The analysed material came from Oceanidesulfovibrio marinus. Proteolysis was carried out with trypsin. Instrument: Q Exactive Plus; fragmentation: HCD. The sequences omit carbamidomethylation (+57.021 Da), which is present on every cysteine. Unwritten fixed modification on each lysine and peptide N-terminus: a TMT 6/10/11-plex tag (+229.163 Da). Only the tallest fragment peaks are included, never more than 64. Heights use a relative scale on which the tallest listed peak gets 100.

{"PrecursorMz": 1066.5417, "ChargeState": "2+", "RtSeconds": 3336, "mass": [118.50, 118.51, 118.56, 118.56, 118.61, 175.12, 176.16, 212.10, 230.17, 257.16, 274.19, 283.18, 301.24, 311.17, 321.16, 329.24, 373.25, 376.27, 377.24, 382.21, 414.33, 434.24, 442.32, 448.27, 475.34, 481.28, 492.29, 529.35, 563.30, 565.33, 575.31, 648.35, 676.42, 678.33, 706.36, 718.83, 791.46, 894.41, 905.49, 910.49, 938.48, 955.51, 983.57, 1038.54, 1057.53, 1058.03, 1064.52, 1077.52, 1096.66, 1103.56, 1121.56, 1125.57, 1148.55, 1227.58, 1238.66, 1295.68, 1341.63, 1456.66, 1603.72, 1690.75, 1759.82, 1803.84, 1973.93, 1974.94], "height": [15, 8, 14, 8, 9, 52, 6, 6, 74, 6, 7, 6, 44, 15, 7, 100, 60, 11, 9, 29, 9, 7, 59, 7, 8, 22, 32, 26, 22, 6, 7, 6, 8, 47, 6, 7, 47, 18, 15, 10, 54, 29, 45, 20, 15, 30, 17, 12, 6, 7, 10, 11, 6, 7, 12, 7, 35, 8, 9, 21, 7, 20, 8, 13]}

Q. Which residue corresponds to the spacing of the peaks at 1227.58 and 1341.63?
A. Peak-to-peak difference 114.05; matches asparagine (N), residue mass 114.04.

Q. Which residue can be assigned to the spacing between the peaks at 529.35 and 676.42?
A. With a residue mass of 147.07, phenylalanine (F) matches the gap of 147.07.

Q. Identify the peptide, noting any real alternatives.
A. VISFDNYGIGMMSDVVR (0.99)

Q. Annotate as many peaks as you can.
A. 175.12 [y1], 274.19 [y2], 373.25 [y3], 575.31 [y5], 706.36 [y6], 894.41 [y8], 1064.52 [y10], 1227.58 [y11], 1341.63 [y12], 1456.66 [y13], 1603.72 [y14], 1690.75 [y15], 1803.84 [y16], 329.24 [b1], 442.32 [b2], 529.35 [b3], 676.42 [b4], 905.49 [b6], 1125.57 [b8], 1238.66 [b9], 1295.68 [b10], 1759.82 [b14], 257.16 [y2-NH3], 301.24 [a1], 414.33 [a2], 1057.53 [prec-H2O++], 1058.03 [prec-NH3++], 230.17 [whole tag]

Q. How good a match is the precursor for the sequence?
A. theoretical_mz=1066.5395; error=+2.0 ppm.

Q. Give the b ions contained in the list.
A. b1, b2, b3, b4, b6, b8, b9, b10 and b14.

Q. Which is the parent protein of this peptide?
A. Hydrogenase iron-sulfur subunit (E8L03_09640, A0ABX6NEY9), residues 603 to 619; number of other genes with the same peptide: 1.